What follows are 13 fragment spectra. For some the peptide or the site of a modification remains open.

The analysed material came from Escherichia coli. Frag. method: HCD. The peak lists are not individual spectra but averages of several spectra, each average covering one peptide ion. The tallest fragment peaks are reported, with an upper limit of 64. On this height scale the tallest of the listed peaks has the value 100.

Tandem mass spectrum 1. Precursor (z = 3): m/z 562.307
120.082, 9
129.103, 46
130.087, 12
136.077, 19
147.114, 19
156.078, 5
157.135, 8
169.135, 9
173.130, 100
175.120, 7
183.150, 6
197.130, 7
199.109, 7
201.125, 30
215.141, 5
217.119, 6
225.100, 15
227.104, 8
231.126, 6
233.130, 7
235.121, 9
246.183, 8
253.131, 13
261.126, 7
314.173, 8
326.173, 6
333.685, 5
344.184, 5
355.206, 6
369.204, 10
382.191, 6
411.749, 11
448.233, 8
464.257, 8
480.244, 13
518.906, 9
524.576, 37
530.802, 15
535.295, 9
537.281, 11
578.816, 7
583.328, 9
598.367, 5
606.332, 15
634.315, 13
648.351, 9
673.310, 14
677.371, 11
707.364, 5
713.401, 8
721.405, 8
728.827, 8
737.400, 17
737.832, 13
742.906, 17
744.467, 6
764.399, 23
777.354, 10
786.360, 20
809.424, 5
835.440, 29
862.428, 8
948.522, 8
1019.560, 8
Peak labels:
a2: 173.130
y1-H2O: 129.103
b2: 201.125
y9: 835.440
y8: 764.399
y1: 147.114
y15++: 742.906
b7: 737.400
y6: 606.332
y1-NH3: 130.087
y7: 677.371
b7++: 369.204
y5: 535.295
b6-H2O: 648.351
y10: 948.522
y11: 1019.560
y4: 464.257
internal LAE: 314.173
y2: 246.183
y12++: 578.816
b6++: 333.685
Proposed peptide: SLAEKHAIASAAASMVK
Match confidence: almost certain

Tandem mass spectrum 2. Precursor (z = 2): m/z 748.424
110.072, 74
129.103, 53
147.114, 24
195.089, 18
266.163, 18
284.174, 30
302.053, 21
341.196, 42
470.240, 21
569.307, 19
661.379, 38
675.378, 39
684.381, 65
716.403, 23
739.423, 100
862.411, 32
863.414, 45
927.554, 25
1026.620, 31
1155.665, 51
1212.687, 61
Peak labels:
p-H2O++: 739.423
Imm-H: 110.072
b11: 1212.687
y1-H2O: 129.103
b10: 1155.665
y3: 341.196
b12++: 675.378
y12-H2O++: 661.379
b9: 1026.620
y2: 284.174
b8: 927.554
y1: 147.114
y4: 470.240
y5: 569.307
y2-H2O: 266.163
internal GH: 195.089
Proposed peptide: RKGEMVLIVEGHK
Match confidence: highly likely

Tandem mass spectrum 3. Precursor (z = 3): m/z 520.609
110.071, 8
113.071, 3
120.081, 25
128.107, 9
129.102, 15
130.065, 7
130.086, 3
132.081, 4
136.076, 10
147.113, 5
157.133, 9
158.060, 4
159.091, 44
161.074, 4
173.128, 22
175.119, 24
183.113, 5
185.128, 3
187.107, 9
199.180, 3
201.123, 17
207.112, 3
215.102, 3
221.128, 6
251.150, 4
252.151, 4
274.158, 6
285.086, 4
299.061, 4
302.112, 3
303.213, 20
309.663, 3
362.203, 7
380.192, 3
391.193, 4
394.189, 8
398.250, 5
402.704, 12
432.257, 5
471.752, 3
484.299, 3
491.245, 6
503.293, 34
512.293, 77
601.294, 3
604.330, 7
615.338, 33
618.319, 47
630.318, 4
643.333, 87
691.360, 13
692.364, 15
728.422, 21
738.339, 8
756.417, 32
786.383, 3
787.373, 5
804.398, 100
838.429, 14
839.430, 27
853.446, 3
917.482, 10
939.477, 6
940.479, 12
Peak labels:
y6: 804.398
b6: 643.333
b5: 512.293
y5: 618.319
Imm-W: 159.091
y4: 503.293
a6: 615.338
b7: 756.417
y1: 175.119
a7: 728.422
y2: 303.213
y6++: 402.704
y7: 917.482
y6-NH3++: 394.189
b4: 398.250
y6-NH3: 787.373
y3: 432.257
y4++: 252.151
b8++: 471.752
y6-H2O: 786.383
y5-NH3: 601.294
internal WD: 302.112
y5++: 309.663
a5: 484.299
Proposed peptide: RIGANMIWDAEKR
Match confidence: almost certain

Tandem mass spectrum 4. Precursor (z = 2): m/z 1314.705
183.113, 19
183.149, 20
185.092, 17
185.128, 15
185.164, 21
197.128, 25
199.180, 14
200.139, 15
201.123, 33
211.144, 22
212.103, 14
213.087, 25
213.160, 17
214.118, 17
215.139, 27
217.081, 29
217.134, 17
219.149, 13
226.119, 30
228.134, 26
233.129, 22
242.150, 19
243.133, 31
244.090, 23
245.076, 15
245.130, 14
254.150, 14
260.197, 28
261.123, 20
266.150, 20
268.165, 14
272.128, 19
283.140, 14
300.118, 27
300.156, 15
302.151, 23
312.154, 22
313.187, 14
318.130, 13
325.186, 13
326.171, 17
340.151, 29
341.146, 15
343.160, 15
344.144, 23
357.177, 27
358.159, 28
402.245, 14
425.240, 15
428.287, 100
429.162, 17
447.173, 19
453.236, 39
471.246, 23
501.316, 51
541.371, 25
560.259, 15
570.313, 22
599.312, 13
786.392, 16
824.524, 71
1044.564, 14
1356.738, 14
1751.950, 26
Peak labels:
y4: 428.287
y8: 824.524
b2: 217.081
internal IDE-H2O: 340.151
internal IDE: 358.159
y2: 260.197
internal QDL: 357.177
b3-H2O: 300.118
y5: 541.371
internal DEV: 344.144
internal LIDE: 471.246
b4: 447.173
b4-H2O: 429.162
b5: 560.259
internal VQD: 343.160
internal EVVP: 425.240
b3: 318.130
Proposed peptide: SETELFSVQDLIDEVVPSVLPAIK
Match confidence: highly likely

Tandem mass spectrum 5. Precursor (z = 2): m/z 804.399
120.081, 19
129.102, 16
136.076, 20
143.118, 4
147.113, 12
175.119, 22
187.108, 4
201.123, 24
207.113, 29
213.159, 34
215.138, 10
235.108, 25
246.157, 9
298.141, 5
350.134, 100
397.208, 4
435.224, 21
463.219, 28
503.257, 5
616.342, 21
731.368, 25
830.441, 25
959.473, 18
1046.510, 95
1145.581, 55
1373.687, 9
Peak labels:
b3: 350.134
y9: 1046.510
y10: 1145.581
internal IV: 213.159
a2: 207.113
b4: 463.219
b2: 235.108
y6: 731.368
y7: 830.441
y1: 175.119
y5: 616.342
a4: 435.224
Imm-F: 120.081
y8: 959.473
y2: 246.157
y12: 1373.687
y4: 503.257
internal VS: 187.108
Proposed peptide: SFDIVSEVDLQEAR
Match confidence: almost certain

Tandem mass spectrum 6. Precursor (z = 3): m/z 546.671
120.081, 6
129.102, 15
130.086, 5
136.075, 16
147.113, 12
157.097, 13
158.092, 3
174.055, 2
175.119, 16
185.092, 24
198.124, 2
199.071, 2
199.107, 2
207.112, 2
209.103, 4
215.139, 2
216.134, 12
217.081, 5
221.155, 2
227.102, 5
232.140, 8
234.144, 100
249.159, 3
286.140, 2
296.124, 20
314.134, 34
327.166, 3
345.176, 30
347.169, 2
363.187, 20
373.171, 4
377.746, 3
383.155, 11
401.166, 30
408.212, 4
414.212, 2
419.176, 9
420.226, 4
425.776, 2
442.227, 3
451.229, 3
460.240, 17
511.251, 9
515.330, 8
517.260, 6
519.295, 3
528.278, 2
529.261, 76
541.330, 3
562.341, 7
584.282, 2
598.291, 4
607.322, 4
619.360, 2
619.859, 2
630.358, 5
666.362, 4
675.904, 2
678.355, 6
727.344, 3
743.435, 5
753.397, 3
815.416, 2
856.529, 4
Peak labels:
y1: 175.119
y4: 515.330
b9++: 562.341
y6: 743.435
y5: 630.358
y7: 856.529
y1-NH3: 158.092
b10++ M+1: 619.859
b11++: 675.904
b10++: 619.360
b3++: 221.155
Proposed peptide: RRKPMILLDNILR
Match confidence: highly likely

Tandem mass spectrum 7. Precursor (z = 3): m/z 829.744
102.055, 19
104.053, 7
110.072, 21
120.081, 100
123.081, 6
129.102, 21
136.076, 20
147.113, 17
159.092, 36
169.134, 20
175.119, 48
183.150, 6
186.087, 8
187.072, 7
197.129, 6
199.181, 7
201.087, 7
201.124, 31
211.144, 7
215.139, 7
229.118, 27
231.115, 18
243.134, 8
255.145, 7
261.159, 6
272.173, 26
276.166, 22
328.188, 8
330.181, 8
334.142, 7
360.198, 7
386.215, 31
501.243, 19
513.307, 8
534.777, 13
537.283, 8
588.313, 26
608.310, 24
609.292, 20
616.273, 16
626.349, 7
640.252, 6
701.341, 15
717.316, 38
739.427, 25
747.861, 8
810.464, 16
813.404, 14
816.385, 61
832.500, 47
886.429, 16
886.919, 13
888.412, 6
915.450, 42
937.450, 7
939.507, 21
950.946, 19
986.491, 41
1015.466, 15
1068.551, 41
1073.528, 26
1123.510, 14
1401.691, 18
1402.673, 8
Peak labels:
Imm-F: 120.081
y1: 175.119
b10: 1068.551
y2: 272.173
b7: 739.427
b11++: 608.310
b9: 939.507
Imm-E: 102.055
b13: 1401.691
b8: 810.464
b13++: 701.341
b10++: 534.777
b13 M+1: 1402.673
internal FAD: 334.142
Imm-M: 104.053
y2-NH3: 255.145
b6: 626.349
Proposed peptide: RPLMGAIAEEFADVAVVTDDN[+0.9840]PR
Match confidence: about even
Other candidates: R[+0.9840]PLMGAIAEEFADVAVVTDDNPR, less likely

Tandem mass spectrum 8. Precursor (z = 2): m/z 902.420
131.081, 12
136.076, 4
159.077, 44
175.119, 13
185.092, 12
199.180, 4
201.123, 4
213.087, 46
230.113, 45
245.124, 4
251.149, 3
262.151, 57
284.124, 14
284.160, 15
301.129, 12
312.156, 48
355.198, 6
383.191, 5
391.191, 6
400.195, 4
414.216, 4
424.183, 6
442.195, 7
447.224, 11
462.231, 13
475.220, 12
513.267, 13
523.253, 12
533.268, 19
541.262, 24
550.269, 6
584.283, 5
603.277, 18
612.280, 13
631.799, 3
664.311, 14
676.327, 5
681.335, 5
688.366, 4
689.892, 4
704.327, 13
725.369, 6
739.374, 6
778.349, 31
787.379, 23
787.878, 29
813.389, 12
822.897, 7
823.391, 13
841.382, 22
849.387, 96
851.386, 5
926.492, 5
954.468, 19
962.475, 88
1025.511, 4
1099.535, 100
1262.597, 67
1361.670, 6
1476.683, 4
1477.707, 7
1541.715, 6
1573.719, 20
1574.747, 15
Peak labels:
y2: 262.151
internal PDV: 312.156
b3: 230.113
b2: 159.077
y14++: 787.878
b6: 541.262
b8: 841.382
b9: 954.468
y5: 533.268
y14: 1574.747
internal APD: 284.124
y6: 664.311
a6: 513.267
internal PDVYH: 612.280
y4: 462.231
y15++: 823.391
y1: 175.119
b7: 704.327
b6-H2O: 523.253
internal PDVY: 475.220
a2: 131.081
a8: 813.389
b5: 442.195
b5-H2O: 424.183
internal PDVYHL: 725.369
y3: 391.191
internal APDV: 383.191
a7: 676.327
b10: 1025.511
Imm-Y: 136.076
y2-NH3: 245.124
internal YHL: 414.216
internal VYH: 400.195
Proposed peptide: SAAPDVYHLAN[+0.9840]MAAESR
Match confidence: almost certain

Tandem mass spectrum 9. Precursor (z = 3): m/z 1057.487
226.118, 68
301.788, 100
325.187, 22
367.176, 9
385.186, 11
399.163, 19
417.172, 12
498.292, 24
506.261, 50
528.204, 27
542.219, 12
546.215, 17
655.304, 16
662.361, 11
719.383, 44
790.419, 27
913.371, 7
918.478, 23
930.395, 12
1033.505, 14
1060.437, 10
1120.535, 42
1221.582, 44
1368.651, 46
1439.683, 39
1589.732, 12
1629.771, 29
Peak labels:
internal PQ: 226.118
y4: 506.261
y12: 1368.651
y6: 719.383
y11: 1221.582
y10: 1120.535
y13: 1439.683
y7: 790.419
b5-H2O: 528.204
y8: 918.478
internal PQV: 325.187
b4-H2O: 399.163
b5: 546.215
internal PDSQNL: 655.304
y9: 1033.505
internal PDSQN: 542.219
b4: 417.172
b8: 930.395
y5: 662.361
internal PTW: 385.186
b9-NH3: 1060.437
internal PTW-H2O: 367.176
b8-NH3: 913.371
Proposed peptide: SNNTEPTWFPDSQNLAFTSDQAGRPQVY
Match confidence: highly likely

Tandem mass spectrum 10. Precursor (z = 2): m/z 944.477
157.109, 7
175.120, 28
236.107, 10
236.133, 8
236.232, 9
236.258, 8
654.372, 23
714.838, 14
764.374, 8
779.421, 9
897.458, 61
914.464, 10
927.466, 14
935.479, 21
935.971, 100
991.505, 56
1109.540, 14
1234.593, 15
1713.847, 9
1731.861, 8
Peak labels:
p-NH3++: 935.971
y8: 897.458
b8: 991.505
y1: 175.120
y6: 654.372
p-H2O++: 935.479
b10: 1234.593
y10: 1109.540
b12++: 714.838
b6: 779.421
b15: 1713.847
b13++: 764.374
y15: 1731.861
y1-H2O: 157.109
Proposed peptide: RIQYAFPDNEGHVSVR
Match confidence: highly likely

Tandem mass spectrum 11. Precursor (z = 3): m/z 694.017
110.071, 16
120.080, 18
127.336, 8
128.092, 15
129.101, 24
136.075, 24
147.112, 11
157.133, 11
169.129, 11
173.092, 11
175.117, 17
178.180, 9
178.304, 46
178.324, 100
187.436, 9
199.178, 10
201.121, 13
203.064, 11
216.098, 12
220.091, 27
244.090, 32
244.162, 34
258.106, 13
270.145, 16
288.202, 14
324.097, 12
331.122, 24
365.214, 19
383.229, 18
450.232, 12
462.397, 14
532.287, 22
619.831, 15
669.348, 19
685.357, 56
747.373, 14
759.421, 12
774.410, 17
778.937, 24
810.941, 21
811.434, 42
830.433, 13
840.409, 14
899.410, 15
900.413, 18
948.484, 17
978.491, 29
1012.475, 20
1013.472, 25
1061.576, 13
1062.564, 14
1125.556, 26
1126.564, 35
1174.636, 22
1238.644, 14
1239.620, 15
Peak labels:
y9 M+1: 1126.564
y9: 1125.556
y8 M+1: 1013.472
b3: 331.122
y14-CH4SO++: 778.937
y4: 532.287
y10-CH4SO: 1174.636
y14++: 810.941
y8: 1012.475
y5: 669.348
internal PATI: 383.229
y8-CH4SO: 948.484
y1: 175.117
Imm-H: 110.071
internal PAT: 270.145
y7: 899.410
y10++: 619.831
y9-CH4SO M+1: 1062.564
y10: 1238.644
y2: 288.202
y9-CH4SO: 1061.576
b2: 203.064
Proposed peptide: SN[+0.9840]QEPATILLIDDHPM[+15.9949]LR
Match confidence: almost certain

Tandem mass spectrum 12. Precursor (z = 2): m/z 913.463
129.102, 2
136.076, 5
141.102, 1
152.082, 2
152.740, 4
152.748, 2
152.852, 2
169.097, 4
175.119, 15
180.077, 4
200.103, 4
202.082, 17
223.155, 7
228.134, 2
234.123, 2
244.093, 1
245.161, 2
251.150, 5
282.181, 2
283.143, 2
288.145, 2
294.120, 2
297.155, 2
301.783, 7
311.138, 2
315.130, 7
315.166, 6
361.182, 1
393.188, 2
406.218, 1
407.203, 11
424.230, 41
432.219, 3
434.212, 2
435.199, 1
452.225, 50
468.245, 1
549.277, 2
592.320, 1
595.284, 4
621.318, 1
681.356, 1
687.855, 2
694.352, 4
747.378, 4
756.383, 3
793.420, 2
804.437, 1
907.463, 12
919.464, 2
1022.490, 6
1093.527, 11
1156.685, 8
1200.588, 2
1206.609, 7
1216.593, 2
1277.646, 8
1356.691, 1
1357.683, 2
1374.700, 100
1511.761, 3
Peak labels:
y13: 1374.700
b4: 452.225
a4: 424.230
b2: 202.082
y1: 175.119
y8: 907.463
y10: 1093.527
y12: 1277.646
y11: 1206.609
internal LH-CO: 223.155
b3: 315.166
y9: 1022.490
internal LH: 251.150
Imm-Y: 136.076
y14-H2O++: 747.378
y5: 595.284
internal PA: 169.097
y6: 694.352
y14++: 756.383
y14: 1511.761
y4: 432.219
y13-NH3: 1357.683
y13++: 687.855
internal PAL: 282.181
b3-H2O: 297.155
b5: 549.277
b4-H2O: 434.212
internal NL: 228.134
b9: 919.464
y7: 793.420
y3: 361.182
b8: 804.437
y13-H2O: 1356.691
internal PA-CO: 141.102
b4-NH3: 435.199
internal PALAD: 468.245
Proposed peptide: SNLHPALADNVVYAADR
Match confidence: almost certain

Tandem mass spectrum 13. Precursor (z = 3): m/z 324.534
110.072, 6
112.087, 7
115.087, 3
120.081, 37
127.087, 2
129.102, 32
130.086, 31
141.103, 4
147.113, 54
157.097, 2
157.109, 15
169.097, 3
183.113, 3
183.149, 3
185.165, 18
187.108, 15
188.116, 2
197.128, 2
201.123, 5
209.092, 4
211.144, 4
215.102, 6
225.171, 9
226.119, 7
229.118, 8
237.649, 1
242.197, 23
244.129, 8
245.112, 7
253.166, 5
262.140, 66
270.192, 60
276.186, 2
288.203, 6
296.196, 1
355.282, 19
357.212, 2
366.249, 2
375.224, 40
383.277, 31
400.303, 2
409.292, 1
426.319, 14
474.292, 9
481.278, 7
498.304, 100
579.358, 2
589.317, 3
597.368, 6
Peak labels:
b4: 498.304
y2: 262.140
b2: 270.192
y1: 147.113
y3: 375.224
y1-H2O: 129.102
y1-NH3: 130.086
b3: 383.277
a2: 242.197
a3: 355.282
internal DV-CO: 187.108
y4: 474.292
y2-H2O: 244.129
internal LD: 229.118
y2-NH3: 245.112
b4-NH3: 481.278
Imm-R-NH3: 112.087
internal DV: 215.102
b5: 597.368
internal LD-CO: 201.123
b2-NH3: 253.166
y5: 589.317
y3++: 188.116
b2-NH3++: 127.087
b5-H2O: 579.358
b3-NH3: 366.249
y3-H2O: 357.212
y4++: 237.649
Proposed peptide: RLLDVLDK
Match confidence: almost certain